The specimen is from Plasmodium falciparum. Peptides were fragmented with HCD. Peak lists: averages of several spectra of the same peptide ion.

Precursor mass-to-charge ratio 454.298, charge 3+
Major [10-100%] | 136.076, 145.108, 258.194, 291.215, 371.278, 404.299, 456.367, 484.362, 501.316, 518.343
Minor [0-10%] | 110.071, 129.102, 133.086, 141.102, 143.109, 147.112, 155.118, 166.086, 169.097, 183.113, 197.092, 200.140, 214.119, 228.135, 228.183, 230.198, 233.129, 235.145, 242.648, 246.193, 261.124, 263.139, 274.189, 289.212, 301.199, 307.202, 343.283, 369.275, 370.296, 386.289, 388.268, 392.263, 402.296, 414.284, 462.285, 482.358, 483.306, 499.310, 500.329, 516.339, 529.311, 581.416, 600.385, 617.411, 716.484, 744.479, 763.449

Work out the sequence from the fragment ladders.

The precursor at m/z 454.298 with charge 3+ has a neutral mass of 1359.872 Da.

y series, read from the C-terminus, starting from water plus a proton (19.018):
y1 291.215: +272.197 = K(+144.10)
y2 404.299: +113.084 = L/I
y3 518.343: +114.044 = N
y4 617.411: +99.068 = V
From: last y ion; to: whole peptide (MH+); difference: 743.47 = an unassigned stretch

The b series is read from the N-terminus and starts from a proton (1.007):
b1 258.194: +257.187 = L/I with the terminal +144.10
b2 371.278: +113.084 = L/I
b3 484.362: +113.084 = L/I
b4 581.416: +97.054 = P
b5 744.479: +163.063 = Y

We match the spectrum to (itraq4)-LILPYVNLK(itraq4), calculated mass 1359.873 Da. Caveat: nothing in these steps tells L from I.

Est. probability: 99%
Ion assignments:
- 291.215: y1
- 404.299: y2
- 518.343: y3
- 617.411: y4
- 258.194: b1
- 371.278: b2
- 484.362: b3
- 581.416: b4
- 744.479: b5
- 274.189: y1-NH3
- 386.289: y2-H2O
- 500.329: y3-H2O
- 501.316: y3-NH3
- 600.385: y4-NH3
- 763.449: y5-NH3
- 230.198: a1
- 343.283: a2
- 456.367: a3
- 716.484: a5
- 200.140: int(NL-CO)
- 214.119: int(VN)
- 228.135: int(NL)
- 233.129: int(PY-CO)
- 235.145: int(YV-CO)
- 261.124: int(PY)
- 263.139: int(YV)
- 136.076: imm(Y)
- 145.108: tag ion